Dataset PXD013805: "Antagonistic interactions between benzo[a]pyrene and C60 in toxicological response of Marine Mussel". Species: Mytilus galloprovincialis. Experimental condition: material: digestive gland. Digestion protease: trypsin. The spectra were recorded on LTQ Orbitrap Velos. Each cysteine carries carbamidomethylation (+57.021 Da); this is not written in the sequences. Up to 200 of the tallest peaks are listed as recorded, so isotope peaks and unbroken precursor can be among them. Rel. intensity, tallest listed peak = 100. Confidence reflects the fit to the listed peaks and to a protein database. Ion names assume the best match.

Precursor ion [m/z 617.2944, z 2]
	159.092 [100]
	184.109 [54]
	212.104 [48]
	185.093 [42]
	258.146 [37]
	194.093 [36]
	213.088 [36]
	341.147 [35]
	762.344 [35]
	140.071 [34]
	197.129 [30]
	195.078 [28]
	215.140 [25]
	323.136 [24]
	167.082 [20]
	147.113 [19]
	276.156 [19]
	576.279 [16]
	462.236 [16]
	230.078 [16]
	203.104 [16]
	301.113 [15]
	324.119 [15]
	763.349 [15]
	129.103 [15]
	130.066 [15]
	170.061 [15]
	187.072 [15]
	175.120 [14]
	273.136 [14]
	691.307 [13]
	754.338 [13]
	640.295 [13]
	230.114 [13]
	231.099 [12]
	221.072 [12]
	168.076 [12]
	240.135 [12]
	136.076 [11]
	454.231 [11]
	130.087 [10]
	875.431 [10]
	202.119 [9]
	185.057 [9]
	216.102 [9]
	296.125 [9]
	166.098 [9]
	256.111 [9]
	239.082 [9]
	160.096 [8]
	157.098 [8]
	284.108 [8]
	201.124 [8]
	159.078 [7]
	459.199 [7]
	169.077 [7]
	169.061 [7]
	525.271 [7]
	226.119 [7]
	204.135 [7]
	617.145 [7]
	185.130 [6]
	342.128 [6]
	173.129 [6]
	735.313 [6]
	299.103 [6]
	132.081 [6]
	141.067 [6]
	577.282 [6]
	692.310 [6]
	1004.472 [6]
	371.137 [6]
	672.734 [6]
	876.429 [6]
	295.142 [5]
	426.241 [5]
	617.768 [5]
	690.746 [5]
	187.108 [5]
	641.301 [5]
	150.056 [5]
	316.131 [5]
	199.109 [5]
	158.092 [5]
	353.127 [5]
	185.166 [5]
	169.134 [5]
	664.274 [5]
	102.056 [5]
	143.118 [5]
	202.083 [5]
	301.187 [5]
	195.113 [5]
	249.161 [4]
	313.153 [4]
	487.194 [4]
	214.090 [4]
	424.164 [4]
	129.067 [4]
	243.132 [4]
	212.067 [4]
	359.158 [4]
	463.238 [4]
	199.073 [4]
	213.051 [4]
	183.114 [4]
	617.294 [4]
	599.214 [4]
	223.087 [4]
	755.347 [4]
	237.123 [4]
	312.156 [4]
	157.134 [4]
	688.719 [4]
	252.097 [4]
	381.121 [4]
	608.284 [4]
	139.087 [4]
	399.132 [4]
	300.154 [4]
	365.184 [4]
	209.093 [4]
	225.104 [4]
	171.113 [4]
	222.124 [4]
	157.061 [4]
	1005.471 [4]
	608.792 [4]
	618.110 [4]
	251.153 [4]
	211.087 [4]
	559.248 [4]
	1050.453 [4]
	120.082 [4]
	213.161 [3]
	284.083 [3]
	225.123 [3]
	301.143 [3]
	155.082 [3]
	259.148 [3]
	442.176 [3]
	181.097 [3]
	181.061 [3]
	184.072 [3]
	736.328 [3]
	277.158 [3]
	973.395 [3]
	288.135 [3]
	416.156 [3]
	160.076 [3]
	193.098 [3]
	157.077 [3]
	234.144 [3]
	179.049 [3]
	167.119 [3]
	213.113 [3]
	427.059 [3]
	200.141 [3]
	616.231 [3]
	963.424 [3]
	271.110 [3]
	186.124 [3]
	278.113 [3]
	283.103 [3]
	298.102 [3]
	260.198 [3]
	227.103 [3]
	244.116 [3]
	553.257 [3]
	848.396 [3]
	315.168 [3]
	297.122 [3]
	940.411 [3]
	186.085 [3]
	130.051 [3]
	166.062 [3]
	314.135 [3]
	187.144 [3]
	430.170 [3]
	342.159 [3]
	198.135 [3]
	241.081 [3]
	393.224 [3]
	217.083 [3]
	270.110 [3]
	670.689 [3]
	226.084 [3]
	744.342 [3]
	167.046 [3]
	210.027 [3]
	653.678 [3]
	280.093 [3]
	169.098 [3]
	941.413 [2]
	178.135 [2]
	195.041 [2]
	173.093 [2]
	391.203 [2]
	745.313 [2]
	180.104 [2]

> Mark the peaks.
102.056 is Imm-E, 129.103 is y1-18, 130.087 is y1-17, 147.113 is y1, 159.092 is Imm-W, 160.096 is Imm-W isotope, 202.119 is a2, 212.104 is b2-18, 213.088 is b2-17, 214.090 is b2-17 isotope, 230.114 is b2, 258.146 is y2-18, 259.148 is y2-18 isotope, 276.156 is y2, 277.158 is y2 isotope, 300.154 is internal-IAD, 301.113 is internal-ADN, 341.147 is b3-18, 342.128 is b3-17, 359.158 is b3, 416.156 is internal-DNW, 430.170 is internal-NWE, 454.231 is b4-18, 462.236 is y3, 463.238 is y3 isotope, 487.194 is internal-ADNW, 525.271 is b5-18, 559.248 is y4-17, 576.279 is y4, 577.282 is y4 isotope, 608.284 is p-18^2, 617.294 is p^2, 640.295 is b6-18, 641.301 is b6-18 isotope, 691.307 is y5, 692.310 is y5 isotope, 745.313 is y6-17, 754.338 is b7-18, 755.347 is b7-18 isotope, 762.344 is y6, 763.349 is y6 isotope, 875.431 is y7, 876.429 is y7 isotope, 940.411 is b8-18, 941.413 is b8-18 isotope, 1004.472 is y8, 1005.471 is y8 isotope

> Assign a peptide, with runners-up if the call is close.
1. QTEIADNWEK (0.99)

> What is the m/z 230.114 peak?
The peak at m/z 230.114 is b2: the first 2 residues (QT), charge 1+.

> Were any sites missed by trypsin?
None were missed.